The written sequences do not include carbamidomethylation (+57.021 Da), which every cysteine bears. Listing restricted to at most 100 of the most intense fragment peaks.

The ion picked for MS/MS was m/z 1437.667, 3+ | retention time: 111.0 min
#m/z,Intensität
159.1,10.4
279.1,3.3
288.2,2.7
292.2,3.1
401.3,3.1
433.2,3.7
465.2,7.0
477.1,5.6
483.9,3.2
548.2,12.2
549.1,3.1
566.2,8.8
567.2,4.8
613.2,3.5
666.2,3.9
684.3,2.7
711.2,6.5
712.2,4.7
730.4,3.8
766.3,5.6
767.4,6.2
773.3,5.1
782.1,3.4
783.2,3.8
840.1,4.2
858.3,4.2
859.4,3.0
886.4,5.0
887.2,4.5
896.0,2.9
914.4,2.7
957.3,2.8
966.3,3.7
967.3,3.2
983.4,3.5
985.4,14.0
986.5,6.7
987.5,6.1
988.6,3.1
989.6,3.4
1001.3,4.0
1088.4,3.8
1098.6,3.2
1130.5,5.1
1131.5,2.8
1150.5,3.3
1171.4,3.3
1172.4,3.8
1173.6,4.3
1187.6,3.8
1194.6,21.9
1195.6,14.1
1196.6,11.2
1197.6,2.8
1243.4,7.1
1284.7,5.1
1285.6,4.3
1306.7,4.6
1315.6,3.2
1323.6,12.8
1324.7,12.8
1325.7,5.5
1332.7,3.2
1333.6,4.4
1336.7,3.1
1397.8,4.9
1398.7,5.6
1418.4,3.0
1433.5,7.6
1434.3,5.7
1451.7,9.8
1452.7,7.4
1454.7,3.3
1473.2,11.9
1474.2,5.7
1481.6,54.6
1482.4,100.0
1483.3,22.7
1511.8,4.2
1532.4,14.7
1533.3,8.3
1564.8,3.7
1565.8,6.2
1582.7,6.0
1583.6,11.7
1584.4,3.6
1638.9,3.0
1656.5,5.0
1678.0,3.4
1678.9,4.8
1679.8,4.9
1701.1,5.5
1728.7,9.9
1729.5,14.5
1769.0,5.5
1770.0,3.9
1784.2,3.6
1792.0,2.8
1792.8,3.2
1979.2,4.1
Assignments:
ion	m/z
y7	766.3
y8²⁺ +V	433.2
y11 +PMT	1194.6
y12 +E	1323.6
y13 +K	1451.7
y14 +L	1564.8
y15 +L	1678.0
y16²⁺ +L	896.0
y25²⁺	1481.6
y31²⁺	1792.0
b2 +DY	279.1
b3 +W	465.2
b4 +T	566.2
b7 +YQG	914.4
b4-H2O	548.2
b5-H2O	711.2
b8-H2O	983.4
b9-H2O	1130.5
b11-H2O	1332.7
b11-NH3	1333.6
a7	886.4
W immonium	159.1
b4-H2O+i	549.1
y11+i	1195.6
y12+i	1324.7
y13+i	1452.7
Match: DYWTYQGSFTTPPCEECIVWLLLKEPMTVSSDQMAK
Chance of being right: 99%
Modifications: only the fixed ones; Calculated mass: 4309.9720 Da; Matched intensity: 32%; Backbone bonds with an ion: 14 of 35; Protein match: Carbonic anhydrase 3 (CA3, P07451); Order not shown by the fragments: D1-Y2, Q6-G7, S8-T11, P12-W20, P26-T28, S30-K36

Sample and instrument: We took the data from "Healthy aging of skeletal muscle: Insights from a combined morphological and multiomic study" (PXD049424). The sample under study is from Homo sapiens. Experimental condition: material: skeletal muscle biopsy; clinical group: healthy (no neuromuscular disorder); extract: whole tissue protein lysate, tryptic digest. Proteins were digested with trypsin. Spectra were recorded on Orbitrap Fusion Lumos using HCD fragmentation. Fragment tolerance: 0.5 m/z.